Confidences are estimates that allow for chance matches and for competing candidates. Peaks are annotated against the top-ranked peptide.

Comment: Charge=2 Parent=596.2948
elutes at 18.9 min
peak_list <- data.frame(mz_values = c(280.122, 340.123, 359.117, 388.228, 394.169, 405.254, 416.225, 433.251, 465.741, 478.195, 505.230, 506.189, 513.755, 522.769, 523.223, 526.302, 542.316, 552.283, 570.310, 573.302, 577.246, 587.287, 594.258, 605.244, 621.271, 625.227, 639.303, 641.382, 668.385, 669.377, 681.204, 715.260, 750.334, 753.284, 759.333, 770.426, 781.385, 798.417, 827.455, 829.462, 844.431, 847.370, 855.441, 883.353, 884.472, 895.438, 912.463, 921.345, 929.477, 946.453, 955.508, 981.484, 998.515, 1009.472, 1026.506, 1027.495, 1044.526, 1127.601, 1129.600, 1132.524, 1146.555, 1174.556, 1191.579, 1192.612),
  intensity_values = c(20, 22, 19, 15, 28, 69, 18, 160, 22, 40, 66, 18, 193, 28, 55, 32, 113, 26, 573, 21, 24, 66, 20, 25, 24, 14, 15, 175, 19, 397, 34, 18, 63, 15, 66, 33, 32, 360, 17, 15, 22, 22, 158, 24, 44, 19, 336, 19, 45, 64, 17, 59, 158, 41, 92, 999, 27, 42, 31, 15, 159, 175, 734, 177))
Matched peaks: 280.12 -> y2+ +NF, 394.17 -> y4+ +GG, 759.33 -> y7+ +HVE, 433.25 -> b3+ +RYL, 570.31 -> b4+ +H, 669.38 -> b5+ +V, 798.42 -> b6+ +E, 855.44 -> b7+ +G, 912.46 -> b8+ +G, 1026.51 -> b9+ +N, 513.76 -> b9++, 506.19 -> y5-NH3+, 605.24 -> y6-NH3+, 416.23 -> b3-NH3+, 781.39 -> b6-NH3+, 895.44 -> b8-NH3+, 1009.47 -> b9-NH3+, 405.25 -> a3+, 542.32 -> a4+, 641.38 -> a5+, 770.43 -> a6+, 827.46 -> a7+, 884.47 -> a8+, 998.52 -> a9+, 587.29 -> precursor-H2O++, 1191.58 -> precursor+
Call: RYLHVEGGNF 0.99
PTMs: none | Calculated monoisotopic mass: 1190.5833 Da | Mass error: -6.9 ppm | Intensity explained: 61% | Bonds covered: 7 of 9 | Source protein: Recombining binding protein suppressor of hairless (RBPJ, Q06330) | Measured neutral mass: 1190.575 Da

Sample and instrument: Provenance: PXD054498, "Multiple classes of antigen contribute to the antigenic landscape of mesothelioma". The analysed material came from Homo sapiens. The sample: material: pleural effusion cells; clinical group: epithelioid malignant pleural mesothelioma; extract: HLA class I peptides (W6/32 immunoprecipitation). No protease was added before measurement. Acquisition instrument: Bruker Daltonics timsTOF series.